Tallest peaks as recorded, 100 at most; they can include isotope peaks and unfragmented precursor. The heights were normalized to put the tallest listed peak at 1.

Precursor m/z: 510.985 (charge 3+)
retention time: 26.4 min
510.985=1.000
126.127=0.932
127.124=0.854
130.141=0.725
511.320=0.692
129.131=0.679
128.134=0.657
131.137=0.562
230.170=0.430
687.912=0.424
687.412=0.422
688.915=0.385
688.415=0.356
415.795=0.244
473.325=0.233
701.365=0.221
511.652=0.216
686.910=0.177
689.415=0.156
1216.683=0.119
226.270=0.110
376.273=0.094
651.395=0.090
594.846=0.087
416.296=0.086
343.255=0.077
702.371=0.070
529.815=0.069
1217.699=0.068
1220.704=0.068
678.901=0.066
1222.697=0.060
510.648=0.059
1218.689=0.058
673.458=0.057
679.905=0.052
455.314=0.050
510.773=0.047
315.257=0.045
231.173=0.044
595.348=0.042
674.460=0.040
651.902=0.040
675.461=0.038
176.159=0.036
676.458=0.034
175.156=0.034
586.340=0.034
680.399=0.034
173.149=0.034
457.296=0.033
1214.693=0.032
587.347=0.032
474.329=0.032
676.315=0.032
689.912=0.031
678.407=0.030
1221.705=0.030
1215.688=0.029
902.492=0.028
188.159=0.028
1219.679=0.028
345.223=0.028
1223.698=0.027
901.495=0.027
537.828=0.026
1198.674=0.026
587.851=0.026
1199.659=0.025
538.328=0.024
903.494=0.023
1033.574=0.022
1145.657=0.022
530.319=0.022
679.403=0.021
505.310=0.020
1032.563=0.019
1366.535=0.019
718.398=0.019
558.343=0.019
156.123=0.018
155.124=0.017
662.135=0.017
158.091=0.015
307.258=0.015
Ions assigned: y1 +K[TMT6plex] (376.273); y2 +P (473.325); y3^2+ +K[TMT6plex] (415.795); y5^2+ +ED (537.828); y6^2+ +N (594.846); b1 +[TMT6plex]-L (343.255); b2 +N (457.296); b3 +E (586.340); b4 +D (701.365); b5^2+ +K[TMT6plex] (529.815); y2-H2O (455.314); a1 (315.257); a3 (558.343); p-NH3^3+ (505.310); p^3+ (510.985); cleaved tag (230.170); tag reporter (126.127); tag reporter (127.124); tag reporter (128.134); tag reporter (129.131); tag reporter (130.141); tag reporter (131.137); cleaved tag 13C (231.173); y3^2+ 13C (416.296); y2 13C (474.329); p^3+ 13C (511.320); p^3+ 13C2 (511.652); b5^2+ 13C (530.319); y5^2+ 13C (538.328); y6^2+ 13C (595.348); b4 13C (702.371)
Call: [TMT6plex]-LNEDK[TMT6plex]PK[TMT6plex]
How sure: 0.99
Modifications: a TMT 6/10/11-plex tag on the N-terminus, a TMT 6/10/11-plex tag on K5 and a TMT 6/10/11-plex tag on K7
Chemical formula: C60[13C]12H122N13[15N]3O19
Explained intensity: 69%
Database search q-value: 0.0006
Organism: Homo sapiens
Observed mass: 1529.933 Da
Order not fixed by the main ion series: none

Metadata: The sample comes from Homo sapiens. Sample details: strain: SaOS-2; material: osteosarcoma cells; tmt mix: MST4 overexpression and empty vector control, three replicates each. The peptides come from proteins digested with trypsin. Instrument: Orbitrap Fusion; fragmentation: HCD.